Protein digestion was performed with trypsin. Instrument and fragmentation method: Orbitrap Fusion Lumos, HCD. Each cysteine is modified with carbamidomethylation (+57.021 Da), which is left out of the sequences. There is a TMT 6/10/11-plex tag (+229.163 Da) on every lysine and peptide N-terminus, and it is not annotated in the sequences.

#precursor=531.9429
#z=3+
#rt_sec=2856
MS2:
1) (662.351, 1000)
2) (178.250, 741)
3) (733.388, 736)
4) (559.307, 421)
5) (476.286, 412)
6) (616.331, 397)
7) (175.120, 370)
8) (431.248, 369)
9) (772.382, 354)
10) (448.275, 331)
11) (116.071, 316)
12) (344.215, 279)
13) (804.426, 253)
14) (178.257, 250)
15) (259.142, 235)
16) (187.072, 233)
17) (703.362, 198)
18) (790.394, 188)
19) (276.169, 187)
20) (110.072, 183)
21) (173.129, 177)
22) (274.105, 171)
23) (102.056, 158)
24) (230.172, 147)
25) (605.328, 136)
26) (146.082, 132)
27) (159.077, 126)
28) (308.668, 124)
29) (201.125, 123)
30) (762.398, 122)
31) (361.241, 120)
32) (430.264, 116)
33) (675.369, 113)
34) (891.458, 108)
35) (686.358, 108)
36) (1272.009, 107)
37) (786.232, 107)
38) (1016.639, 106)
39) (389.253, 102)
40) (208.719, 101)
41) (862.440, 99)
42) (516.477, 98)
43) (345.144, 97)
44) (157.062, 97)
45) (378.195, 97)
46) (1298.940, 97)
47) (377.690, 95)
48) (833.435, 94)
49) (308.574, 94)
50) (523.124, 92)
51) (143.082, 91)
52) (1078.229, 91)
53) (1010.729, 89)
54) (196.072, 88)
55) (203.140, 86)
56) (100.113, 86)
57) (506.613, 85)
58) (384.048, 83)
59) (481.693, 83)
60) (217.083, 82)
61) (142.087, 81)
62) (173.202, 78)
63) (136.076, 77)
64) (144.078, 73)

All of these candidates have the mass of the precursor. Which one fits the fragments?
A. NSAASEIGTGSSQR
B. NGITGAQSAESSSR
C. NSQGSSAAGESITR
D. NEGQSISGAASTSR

(C)

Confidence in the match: confident
Identified fragments:
662.351 → y6
733.388 → y7
559.307 → b3
476.286 → y4
616.331 → b4
175.120 → y1
431.248 → b2
772.382 → b6-H2O
344.215 → b1
804.426 → y8
259.142 → y2-NH3
187.072 → internal GE
703.362 → b5
790.394 → b6
276.169 → y2
173.129 → internal SI-CO
274.105 → internal GES
102.056 → immonium E
230.172 → intact tag
605.328 → y5
159.077 → internal SA
201.125 → internal SI
762.398 → a6
675.369 → a5
891.458 → y9
389.253 → y3
345.144 → internal AGES
143.082 → internal AA
217.083 → internal ES